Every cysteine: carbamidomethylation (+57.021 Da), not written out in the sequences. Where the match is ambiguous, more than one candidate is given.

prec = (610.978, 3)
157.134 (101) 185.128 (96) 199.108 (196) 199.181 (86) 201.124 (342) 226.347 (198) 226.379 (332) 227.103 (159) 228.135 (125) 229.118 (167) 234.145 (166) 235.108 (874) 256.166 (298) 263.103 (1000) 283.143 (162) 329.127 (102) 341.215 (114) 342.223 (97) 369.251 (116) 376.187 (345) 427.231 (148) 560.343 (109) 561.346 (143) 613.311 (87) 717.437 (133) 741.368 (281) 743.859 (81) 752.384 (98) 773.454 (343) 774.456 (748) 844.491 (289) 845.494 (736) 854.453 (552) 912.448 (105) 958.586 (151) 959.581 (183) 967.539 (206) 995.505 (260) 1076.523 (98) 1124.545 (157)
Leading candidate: DIVQWLNASSGMKPER
Match probability: 60%
Precursor neutral mass: 1829.912 Da
Annotation:
1076.523 → y10
752.384 → y13²⁺ +QWL
229.118 → b2 +DI
743.859 → y13-NH3²⁺
201.124 → a2
Probably mixed in: DFLAGGVAAAISK [z=2] - y2 234.145, b2 263.103, b3 376.187, y6 560.343, y9 773.454, y10 844.491

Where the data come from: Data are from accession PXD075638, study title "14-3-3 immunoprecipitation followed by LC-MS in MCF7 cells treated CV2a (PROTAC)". The sample under study is from Homo sapiens. Sample conditions: strain: MCF7; material: cells; extract: pan-14-3-3 immunoprecipitation. Protease: trypsin. Tandem mass spectra were obtained on Orbitrap Exploris 480 by means of HCD fragmentation.